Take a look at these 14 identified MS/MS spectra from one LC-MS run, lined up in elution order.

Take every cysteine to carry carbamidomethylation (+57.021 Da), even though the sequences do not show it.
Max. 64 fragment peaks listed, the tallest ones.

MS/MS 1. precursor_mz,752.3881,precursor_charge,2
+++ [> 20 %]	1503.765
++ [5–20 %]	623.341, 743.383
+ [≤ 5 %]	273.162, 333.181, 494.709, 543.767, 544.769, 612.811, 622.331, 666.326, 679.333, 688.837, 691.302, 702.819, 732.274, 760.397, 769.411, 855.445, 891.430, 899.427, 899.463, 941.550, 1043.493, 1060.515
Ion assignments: 333.181 [y3], 623.341 [y11^2], 899.463 [b7], 1043.493 [b9], 679.333 [b12^2], 612.811 [b11-18^2], 743.383 [p-18^2], 1503.765 [p]
Top candidate: EEIREIESGKADK
ID confidence: fairly confident
PTMs: none; Formula: C62H106N18O25; Matched intensity: 82%; Species: Chlamydomonas reinhardtii; Measured neutral mass: 1502.762 Da; Order not fixed by the main ion series: I3-E7, S8-G9, A11-D12

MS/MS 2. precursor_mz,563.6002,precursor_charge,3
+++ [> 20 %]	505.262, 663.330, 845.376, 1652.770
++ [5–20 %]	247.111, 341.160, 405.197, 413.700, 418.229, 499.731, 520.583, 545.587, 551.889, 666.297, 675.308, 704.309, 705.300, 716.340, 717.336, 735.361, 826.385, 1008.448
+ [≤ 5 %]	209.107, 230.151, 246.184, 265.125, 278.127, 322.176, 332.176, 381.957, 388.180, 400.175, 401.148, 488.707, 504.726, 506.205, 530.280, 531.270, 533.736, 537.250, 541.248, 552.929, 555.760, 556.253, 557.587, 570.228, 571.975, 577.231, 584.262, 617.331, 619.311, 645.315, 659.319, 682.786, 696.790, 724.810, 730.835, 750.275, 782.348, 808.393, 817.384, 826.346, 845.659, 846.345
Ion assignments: 246.184 [y2], 418.229 [y4], 505.262 [y5], 663.330 [y7], 826.385 [y8], 413.700 [y8^2], 675.308 [y13^2], 520.583 [y15^3], 645.315 [y7-18], 808.393 [y8-18], 666.297 [y13-18^2], 322.176 [b3-18], 659.319 [b6-18], 716.340 [b7-18], 845.376 [b8-18], 1008.448 [b9-18], 504.726 [b9-18^2], 557.587 [p-18^3]
Top candidate: EPIAHEGEYTGSGDVK
ID confidence: fairly confident
PTMs: none; Formula: C72H109N19O28; Matched intensity: 43%; Species: Chlamydomonas reinhardtii; Measured neutral mass: 1687.779 Da; Order not fixed by the main ion series: P2-I3, A4-E8, T10-G11, G13-D14, V15-K16

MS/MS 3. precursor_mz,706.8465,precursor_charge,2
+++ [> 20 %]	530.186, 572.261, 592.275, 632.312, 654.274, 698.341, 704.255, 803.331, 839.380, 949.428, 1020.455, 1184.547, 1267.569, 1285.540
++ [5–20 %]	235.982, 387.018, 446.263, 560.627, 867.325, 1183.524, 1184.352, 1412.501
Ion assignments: 446.263 [y4], 949.428 [y9], 1020.455 [y10], 1183.524 [y11], 592.275 [y11^2], 1267.569 [y12-17]
Top candidate: KTYADMAGEEVAK
ID confidence: fairly confident
PTMs: none; Formula: C60H97N15O22S; Matched intensity: 24%; Species: Chlamydomonas reinhardtii; Measured neutral mass: 1411.678 Da; Order not fixed by the main ion series: K1-T2, D5-E9, E10-K13

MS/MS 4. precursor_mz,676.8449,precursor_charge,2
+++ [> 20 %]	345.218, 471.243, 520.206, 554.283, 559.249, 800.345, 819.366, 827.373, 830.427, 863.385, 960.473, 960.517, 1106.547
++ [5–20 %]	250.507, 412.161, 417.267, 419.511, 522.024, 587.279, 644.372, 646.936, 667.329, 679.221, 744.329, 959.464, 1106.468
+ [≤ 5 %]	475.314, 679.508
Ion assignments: 345.218 [y3], 644.372 [y6], 830.427 [y8], 959.464 [y9], 1106.547 [y10], 471.243 [y9-18^2]
Top candidate: FVFEGEGNKTPK
ID confidence: fairly confident
PTMs: none; Formula: C62H93N15O19; Matched intensity: 41%; Measured neutral mass: 1351.675 Da; Order not fixed by the main ion series: F1-V2, G5-E6, G7-K9, T10-K12

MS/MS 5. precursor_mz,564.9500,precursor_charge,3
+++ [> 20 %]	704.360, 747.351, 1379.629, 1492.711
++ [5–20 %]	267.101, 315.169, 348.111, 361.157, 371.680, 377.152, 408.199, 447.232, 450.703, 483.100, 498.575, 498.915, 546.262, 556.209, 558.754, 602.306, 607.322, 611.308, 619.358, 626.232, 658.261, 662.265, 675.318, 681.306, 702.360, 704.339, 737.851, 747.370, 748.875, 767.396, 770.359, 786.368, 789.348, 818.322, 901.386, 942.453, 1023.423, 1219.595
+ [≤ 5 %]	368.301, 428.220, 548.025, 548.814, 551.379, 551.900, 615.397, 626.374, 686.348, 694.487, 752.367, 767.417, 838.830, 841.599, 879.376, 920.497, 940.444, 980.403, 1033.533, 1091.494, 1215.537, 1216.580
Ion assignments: 704.360 [y6], 1033.533 [y9], 1219.595 [y11], 1379.629 [y12], 1492.711 [y13], 686.348 [y6-18], 681.306 [y12-18^2], 737.851 [y13-18^2]
Top candidate: TVICGENSKPSLEMK
ID confidence: fairly confident
PTMs: only the fixed ones; Formula: C70H121N19O25S2; Matched intensity: 37%; Species: Chlamydomonas reinhardtii; Measured neutral mass: 1691.828 Da; Order not fixed by the main ion series: T1-V2, G5-E6, N7-K9, P10-K15

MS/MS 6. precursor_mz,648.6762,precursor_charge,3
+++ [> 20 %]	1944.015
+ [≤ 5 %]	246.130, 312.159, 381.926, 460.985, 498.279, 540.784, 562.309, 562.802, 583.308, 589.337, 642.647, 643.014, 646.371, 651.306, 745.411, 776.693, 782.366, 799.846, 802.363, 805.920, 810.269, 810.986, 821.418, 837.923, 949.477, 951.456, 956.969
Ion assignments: 589.337 [y5], 821.418 [y7], 949.477 [y8], 837.923 [y15^2], 745.411 [b7], 498.279 [b9^2], 562.309 [b10^2], 643.014 [p-17^3]
Top candidate: IRSPGYAHLQMTDVISR
ID confidence: fairly confident
PTMs: none; Formula: C84H138N26O25S; Matched intensity: 13%; Species: Chlamydomonas reinhardtii; Measured neutral mass: 1943.007 Da; Order not fixed by the main ion series: I1-R2, S3-A7, H8-L9, M11-T12, D13-R17

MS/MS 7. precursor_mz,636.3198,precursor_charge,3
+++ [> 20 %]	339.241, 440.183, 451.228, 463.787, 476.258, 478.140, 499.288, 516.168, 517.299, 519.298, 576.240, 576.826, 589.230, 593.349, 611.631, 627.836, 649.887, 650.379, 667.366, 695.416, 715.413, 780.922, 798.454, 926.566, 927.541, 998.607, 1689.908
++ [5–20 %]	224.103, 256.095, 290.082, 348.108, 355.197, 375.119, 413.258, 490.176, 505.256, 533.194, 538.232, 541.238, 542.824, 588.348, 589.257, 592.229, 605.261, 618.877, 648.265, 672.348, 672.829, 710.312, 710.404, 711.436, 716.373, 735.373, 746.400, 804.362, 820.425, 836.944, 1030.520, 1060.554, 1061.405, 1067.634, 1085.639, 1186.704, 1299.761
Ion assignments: 517.299 [y5], 926.566 [y9], 463.787 [y9^2], 542.824 [y11^2], 593.349 [y12^2], 649.887 [y13^2], 715.413 [y14^2], 780.922 [y15^2], 1689.908 [y16], 478.140 [b4], 499.288 [y5-18], 836.944 [y16-17^2], 290.082 [int CE], 339.241 [int PIK]
Top candidate: GCEMMLTSAPIKAEAGLK
ID confidence: fairly confident
PTMs: only the fixed ones; Formula: C80H139N21O26S3; Matched intensity: 42%; Species: Chlamydomonas reinhardtii; Measured neutral mass: 1905.938 Da; Order not fixed by the main ion series: G1-C2, S8-A9, P10-A13, E14-K18

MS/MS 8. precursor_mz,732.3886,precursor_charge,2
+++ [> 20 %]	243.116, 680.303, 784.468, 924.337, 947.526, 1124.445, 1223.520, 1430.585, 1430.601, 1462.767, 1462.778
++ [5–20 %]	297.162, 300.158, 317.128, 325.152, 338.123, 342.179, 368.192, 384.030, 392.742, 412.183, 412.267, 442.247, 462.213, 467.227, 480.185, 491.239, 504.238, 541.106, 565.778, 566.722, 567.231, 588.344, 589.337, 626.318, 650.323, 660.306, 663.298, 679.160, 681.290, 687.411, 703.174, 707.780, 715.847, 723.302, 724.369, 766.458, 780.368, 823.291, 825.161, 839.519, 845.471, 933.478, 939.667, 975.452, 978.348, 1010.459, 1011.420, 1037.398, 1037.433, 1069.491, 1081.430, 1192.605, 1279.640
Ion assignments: 588.344 [y6], 687.411 [y7], 784.468 [y8], 947.526 [y9], 1192.605 [y12], 1279.640 [y13], 680.303 [b7], 412.267 [y4-18], 766.458 [y8-18], 368.192 [b5-18]
Top candidate: ALSGGMYPVSAALAR
ID confidence: fairly confident
PTMs: none; Formula: C64H106N18O19S; Matched intensity: 26%; Species: Chlamydomonas reinhardtii; Measured neutral mass: 1462.763 Da; Order not fixed by the main ion series: A1-L2, G4-M6, S10-R15

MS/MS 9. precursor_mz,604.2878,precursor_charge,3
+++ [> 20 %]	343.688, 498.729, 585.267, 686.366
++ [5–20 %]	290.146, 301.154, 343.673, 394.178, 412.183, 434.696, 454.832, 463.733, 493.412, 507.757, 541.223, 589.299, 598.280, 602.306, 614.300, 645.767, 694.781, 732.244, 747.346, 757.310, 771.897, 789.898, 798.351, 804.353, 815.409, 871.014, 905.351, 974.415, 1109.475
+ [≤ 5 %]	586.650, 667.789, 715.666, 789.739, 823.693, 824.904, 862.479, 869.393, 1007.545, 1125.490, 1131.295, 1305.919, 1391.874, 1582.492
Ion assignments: 290.146 [y2], 686.366 [y5], 343.688 [y5^2], 815.409 [y6], 507.757 [y8^2], 585.267 [b5], 1125.490 [b10], 598.280 [p-18^3], 412.183 [int PDAQ], 541.223 [int PDAQE]
Top candidate: MPENLPDAQEPLWDR
ID confidence: fairly confident
PTMs: none; Formula: C79H119N21O26S; Matched intensity: 44%; Species: Chlamydomonas reinhardtii; Measured neutral mass: 1809.842 Da; Order not fixed by the main ion series: M1-L5, P6-D7, A8-Q9, P11-W13, D14-R15

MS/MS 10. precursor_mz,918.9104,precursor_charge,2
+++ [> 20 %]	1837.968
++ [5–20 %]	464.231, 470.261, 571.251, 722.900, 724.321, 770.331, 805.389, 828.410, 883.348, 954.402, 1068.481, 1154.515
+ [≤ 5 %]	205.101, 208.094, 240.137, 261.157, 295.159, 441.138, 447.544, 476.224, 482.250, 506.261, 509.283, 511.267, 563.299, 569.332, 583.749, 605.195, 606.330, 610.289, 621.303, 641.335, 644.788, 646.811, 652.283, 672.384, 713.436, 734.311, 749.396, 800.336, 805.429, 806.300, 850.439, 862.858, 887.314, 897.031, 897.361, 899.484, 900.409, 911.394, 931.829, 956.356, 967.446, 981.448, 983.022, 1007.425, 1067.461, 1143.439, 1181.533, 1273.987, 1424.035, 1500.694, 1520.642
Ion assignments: 464.231 [y4], 563.299 [y5], 883.348 [y7], 954.402 [y8], 1067.461 [y9], 1154.515 [y10], 261.157 [b2], 770.331 [b7]
Top candidate: LFGSDYSIACCVSAMR
ID confidence: fairly confident
PTMs: only the fixed ones; Formula: C77H121N21O25S3; Matched intensity: 19%; Measured neutral mass: 1835.806 Da; Order not fixed by the main ion series: L1-F2, G3-Y6, S13-R16

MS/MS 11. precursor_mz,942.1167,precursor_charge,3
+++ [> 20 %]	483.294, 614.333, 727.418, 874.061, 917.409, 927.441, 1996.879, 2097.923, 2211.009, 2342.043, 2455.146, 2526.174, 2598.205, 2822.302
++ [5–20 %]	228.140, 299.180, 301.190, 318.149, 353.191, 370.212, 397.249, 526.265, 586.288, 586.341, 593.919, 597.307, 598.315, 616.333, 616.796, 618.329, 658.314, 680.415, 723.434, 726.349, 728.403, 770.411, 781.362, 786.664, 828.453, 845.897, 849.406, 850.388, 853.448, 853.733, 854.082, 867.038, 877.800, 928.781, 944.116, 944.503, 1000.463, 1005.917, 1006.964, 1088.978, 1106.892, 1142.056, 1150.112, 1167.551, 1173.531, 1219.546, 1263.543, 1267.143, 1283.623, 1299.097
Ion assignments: 917.409 [y16^2], 1996.879 [y17], 2097.923 [y18], 2211.009 [y19], 2342.043 [y20], 2455.146 [y21], 2526.174 [y22], 1299.097 [y23^2], 370.212 [b4], 483.294 [b5], 614.333 [b6], 727.418 [b7], 1219.546 [y21-17^2], 597.307 [b6-17], 586.341 [a6]
Top candidate: NLAALMITYPSTHGVYEDGVDEICR
ID confidence: fairly confident
PTMs: only the fixed ones; Formula: C122H190N32O41S2; Matched intensity: 45%; Species: Chlamydomonas reinhardtii; Measured neutral mass: 2823.328 Da; Order not fixed by the main ion series: N1-L2, P10-R25

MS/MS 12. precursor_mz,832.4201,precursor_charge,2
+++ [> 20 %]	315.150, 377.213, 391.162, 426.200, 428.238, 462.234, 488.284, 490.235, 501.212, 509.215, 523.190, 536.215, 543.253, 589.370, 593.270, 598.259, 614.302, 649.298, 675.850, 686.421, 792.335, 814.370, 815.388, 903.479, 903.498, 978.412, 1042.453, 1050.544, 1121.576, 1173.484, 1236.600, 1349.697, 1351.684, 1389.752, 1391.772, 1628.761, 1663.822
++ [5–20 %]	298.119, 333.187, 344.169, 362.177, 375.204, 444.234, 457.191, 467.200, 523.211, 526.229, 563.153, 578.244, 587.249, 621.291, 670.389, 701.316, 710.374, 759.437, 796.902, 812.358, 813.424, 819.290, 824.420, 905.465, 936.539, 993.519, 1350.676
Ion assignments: 377.213 [y3], 589.370 [y5], 686.421 [y6], 993.519 [y8], 1050.544 [y9], 1121.576 [y10], 1236.600 [y11], 1349.697 [y12], 315.150 [b2], 543.253 [b4], 614.302 [b5], 978.412 [b8], 298.119 [b2-17], 526.229 [b4-17], 1663.822 [p]
Top candidate: WQIDAGCFPLVTTR
ID confidence: confident
PTMs: only the fixed ones; Formula: C75H114N20O21S; Matched intensity: 37%; Measured neutral mass: 1662.826 Da; Order not fixed by the main ion series: W1-Q2, C7-F8, L10-V11, T12-R14
Another precursor seems to contribute: FDAGVMETYLDDMR [z=2] - 391.162 [b4], 536.215 [y4], 649.298 [y5], 812.358 [y6], 1042.453 [y8]

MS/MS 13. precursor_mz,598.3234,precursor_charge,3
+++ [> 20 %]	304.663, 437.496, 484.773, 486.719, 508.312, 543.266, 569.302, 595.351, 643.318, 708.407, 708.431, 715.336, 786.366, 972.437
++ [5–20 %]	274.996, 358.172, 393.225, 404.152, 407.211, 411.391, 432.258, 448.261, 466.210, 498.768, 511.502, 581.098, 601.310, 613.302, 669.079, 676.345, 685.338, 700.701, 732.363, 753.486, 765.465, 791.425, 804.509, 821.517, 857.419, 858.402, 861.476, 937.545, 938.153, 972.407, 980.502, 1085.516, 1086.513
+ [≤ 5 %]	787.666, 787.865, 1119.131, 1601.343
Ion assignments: 508.312 [y4], 595.351 [y5], 708.431 [y6], 821.517 [y7], 715.336 [b7], 358.172 [b7^2], 786.366 [b8], 857.419 [b9], 972.437 [b10], 486.719 [b10^2], 1085.516 [b11], 543.266 [b11^2], 643.318 [b13^2], 685.338 [b14-17^2], 1086.513 [b11 M+1]
Top candidate: GGLRDTDAADLLSTLFK
ID confidence: fairly confident
PTMs: none; Formula: C78H129N21O27; Matched intensity: 56%; Species: Chlamydomonas reinhardtii; Measured neutral mass: 1791.948 Da; Order not fixed by the main ion series: G1-D7, T14-K17

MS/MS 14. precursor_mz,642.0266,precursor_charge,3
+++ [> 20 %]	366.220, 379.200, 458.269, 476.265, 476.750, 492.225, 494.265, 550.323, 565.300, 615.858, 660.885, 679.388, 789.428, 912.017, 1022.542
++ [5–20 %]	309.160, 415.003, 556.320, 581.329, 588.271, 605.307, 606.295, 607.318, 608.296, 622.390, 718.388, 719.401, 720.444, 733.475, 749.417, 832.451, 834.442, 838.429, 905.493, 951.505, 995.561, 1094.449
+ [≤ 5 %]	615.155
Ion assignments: 492.225 [y4], 605.307 [y5], 718.388 [y6], 789.428 [y7], 912.017 [y17^2], 458.269 [b4], 951.505 [b9], 476.265 [b9^2], 1022.542 [b10], 588.271 [y5-17], 565.300 [int PPLGEA], 581.329 [int PLGEAL]
Top candidate: TDKLPPLGEALALLDMAR
ID confidence: fairly confident
PTMs: none; Formula: C85H146N22O26S; Matched intensity: 48%; Species: Chlamydomonas reinhardtii; Measured neutral mass: 1923.058 Da; Order not fixed by the main ion series: D2-L4, P5-E9, D15-R18

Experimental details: Sample source (organism): Chlamydomonas reinhardtii. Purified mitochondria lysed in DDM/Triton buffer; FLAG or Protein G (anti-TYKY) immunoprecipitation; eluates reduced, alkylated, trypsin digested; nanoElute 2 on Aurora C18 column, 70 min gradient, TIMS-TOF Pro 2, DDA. Sample details: material: purified mitochondria; extract: immunoprecipitation eluate. Digestion was done with trypsin. Data acquired on Q Exactive.